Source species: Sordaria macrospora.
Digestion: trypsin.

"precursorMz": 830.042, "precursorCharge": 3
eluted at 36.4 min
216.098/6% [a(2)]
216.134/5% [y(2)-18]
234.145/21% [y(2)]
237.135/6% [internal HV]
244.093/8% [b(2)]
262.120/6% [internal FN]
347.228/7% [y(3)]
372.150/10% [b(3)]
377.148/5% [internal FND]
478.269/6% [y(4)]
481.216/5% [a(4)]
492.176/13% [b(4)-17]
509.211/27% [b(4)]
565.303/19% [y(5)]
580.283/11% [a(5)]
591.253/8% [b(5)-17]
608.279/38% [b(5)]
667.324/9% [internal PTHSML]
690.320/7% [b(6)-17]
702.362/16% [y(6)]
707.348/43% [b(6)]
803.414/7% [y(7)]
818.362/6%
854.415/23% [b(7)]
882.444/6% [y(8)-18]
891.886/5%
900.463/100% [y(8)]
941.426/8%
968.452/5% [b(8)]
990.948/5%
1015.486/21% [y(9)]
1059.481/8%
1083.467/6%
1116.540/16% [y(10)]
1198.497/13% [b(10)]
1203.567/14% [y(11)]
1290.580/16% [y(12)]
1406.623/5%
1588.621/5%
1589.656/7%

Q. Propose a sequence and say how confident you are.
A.
#1 NEQHVVFNDDSSTDPTHSMLSK: 99%

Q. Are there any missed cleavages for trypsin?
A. It has none.

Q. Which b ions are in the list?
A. b2, b3, b4, b5, b6, b7, b8 and b10.

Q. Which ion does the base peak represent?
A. Ion y(8) is the peak at m/z 900.463: the last 8 residues (PTHSMLSK), charge 1+.